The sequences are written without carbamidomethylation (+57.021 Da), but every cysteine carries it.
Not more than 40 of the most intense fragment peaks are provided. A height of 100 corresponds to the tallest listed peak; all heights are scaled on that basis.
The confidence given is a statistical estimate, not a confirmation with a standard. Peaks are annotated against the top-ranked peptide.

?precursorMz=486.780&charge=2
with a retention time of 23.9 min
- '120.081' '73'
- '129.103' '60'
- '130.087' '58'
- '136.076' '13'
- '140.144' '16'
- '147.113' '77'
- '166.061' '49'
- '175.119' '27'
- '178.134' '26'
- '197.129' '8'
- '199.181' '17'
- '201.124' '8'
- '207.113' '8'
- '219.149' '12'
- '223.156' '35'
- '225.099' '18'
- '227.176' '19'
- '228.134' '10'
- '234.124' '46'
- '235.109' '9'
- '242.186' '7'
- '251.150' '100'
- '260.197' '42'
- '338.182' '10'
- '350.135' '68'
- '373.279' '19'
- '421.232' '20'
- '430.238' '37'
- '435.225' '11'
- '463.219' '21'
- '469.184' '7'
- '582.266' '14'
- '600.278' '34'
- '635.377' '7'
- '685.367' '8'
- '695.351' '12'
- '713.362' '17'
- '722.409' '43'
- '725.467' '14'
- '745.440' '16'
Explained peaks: 120.081 = imm F, 129.103 = y1-H2O+, 130.087 = y1-NH3+, 147.113 = y1+, 199.181 = LL-CO internal, 207.113 = SF-CO internal, 223.156 = a2+, 225.099 = HS internal, 227.176 = LL internal, 234.124 = b4-H2O++, 235.109 = SF internal, 242.186 = y2-H2O+, 251.150 = b2+, 260.197 = y2+, 338.182 = b3+, 350.135 = SFD internal, 373.279 = y3+, 421.232 = y7-H2O++, 430.238 = y7++, 463.219 = SFDL internal, 582.266 = b5-H2O+, 600.278 = b5+, 635.377 = y5+, 685.367 = a6+, 695.351 = b6-H2O+, 713.362 = b6+, 722.409 = y6+
Leading candidate: LHSFDLLK
Certainty: confident, 99%
Molecular formula: C46H73N11O12 | Bond coverage: 6 of 7 | Source protein: Eukaryotic translation initiation factor 2A (EIF2A, Q9BY44) | Species: Homo sapiens | Neutral mass: 971.545 Da | Termini: one end was not made by the enzyme | Stretches of unproven order: F4-D5

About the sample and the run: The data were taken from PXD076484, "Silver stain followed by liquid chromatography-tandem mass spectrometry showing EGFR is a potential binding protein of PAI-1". The origin of the sample is Homo sapiens. Sample conditions: strain: Panc-1; material: pancreatic ductal adenocarcinoma cells; treatment: pull-down with bait Flag-PAI-1; extract: anti-Flag immunoprecipitate. Protein cleavage by trypsin. The measurements used Q Exactive Plus as the mass spectrometer and HCD for fragmentation.